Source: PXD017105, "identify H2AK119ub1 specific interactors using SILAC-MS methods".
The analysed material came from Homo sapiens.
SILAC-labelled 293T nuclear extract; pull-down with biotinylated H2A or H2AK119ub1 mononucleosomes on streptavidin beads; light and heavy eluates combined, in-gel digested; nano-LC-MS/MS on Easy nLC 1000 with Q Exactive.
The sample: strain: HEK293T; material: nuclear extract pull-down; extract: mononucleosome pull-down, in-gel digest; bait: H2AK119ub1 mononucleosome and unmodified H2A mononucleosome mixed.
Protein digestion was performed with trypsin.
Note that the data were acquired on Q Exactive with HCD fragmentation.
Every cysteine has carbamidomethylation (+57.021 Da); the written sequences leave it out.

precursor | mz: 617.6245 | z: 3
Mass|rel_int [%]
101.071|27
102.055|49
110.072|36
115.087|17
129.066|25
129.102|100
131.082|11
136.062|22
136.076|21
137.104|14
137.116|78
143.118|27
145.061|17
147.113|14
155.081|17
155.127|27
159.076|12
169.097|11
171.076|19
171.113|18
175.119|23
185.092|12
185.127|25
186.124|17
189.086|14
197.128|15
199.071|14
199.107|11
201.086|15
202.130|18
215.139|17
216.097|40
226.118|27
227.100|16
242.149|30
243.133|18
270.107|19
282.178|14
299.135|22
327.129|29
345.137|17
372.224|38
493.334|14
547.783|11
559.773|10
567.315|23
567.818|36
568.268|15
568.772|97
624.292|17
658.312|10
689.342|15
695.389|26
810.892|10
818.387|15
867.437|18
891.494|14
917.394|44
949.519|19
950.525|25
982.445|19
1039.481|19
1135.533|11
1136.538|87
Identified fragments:
* 155.127 = y1
* 493.334 = y4
* 695.389 = y6
* 867.437 = y8
* 1039.481 = y10
* 1136.538 = y11
* 568.772 = y11^2
* 129.066 = b2
* 242.149 = b3
* 137.116 = y1-H2O
* 559.773 = y11-H2O^2
* 624.292 = y12-H2O^2
* 568.268 = b7-H2O
* 101.071 = a2
* 216.097 = int SGA
* 270.107 = int PGD
* 327.129 = int PGDG
* 345.137 = int ESGA
* 102.055 = imm E
Potential peptides:
  AGLESGAEPGDGDSDTTK[Label:13C(6)15N(2)]K[Label:13C(6)15N(2)] (90%)
Formula: C61[13C]12H119N17[15N]4O34
Error: +0.2 ppm
Share of listed intensity explained: 41%
Backbone bonds with an ion: 8 of 18
From protein: H/ACA ribonucleoprotein complex subunit DKC1 (DKC1, O60832)
Residues: 481-499
Precursor neutral mass: 1849.852 Da